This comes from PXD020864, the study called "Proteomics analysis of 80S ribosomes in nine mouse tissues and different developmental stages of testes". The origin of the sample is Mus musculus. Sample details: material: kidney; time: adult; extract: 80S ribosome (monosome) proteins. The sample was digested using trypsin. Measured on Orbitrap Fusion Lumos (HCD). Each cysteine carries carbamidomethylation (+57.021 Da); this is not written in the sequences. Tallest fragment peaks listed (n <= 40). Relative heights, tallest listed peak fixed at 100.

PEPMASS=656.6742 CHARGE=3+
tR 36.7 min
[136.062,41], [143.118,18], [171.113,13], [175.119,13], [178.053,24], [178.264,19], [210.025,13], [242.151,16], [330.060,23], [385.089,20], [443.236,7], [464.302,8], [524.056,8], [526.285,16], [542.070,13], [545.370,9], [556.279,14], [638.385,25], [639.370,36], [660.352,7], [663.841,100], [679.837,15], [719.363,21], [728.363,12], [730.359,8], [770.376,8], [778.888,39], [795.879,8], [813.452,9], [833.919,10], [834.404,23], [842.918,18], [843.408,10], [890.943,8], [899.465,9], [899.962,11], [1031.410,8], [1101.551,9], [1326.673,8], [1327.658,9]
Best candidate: GLLQTEPQNNQAKELER
Probability correct: 90%
Lower-ranked matches: n/a
Modifications: none
Chemical formula: C82H138N26O30
Calculated mass: 1967.0072 Da
Mass error: -3.3 ppm
Explained intensity: 49%
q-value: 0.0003
From protein: Mitochondrial fission 1 protein (Fis1, Q9CQ92)
Protein positions: 96-112
Organism: Mus musculus
Measured neutral mass: 1967.001 Da
Stretches of unproven order: G1-L2, P7-Q8, N9-E16
Labelled peaks: 143.118 [a2], 171.113 [b2], 175.119 [y1], 242.151 [LQ internal], 663.841 [y11++], 719.363 [y12-H2O++], 728.363 [y12++], 770.376 [y13-NH3++], 778.888 [y13++], 833.919 [y14-H2O++], 834.404 [y14-NH3++], 842.918 [y14++], 890.943 [y15-NH3++], 899.465 [y15++], 899.962 [y15++ M+1], 1101.551 [y9], 1326.673 [y11]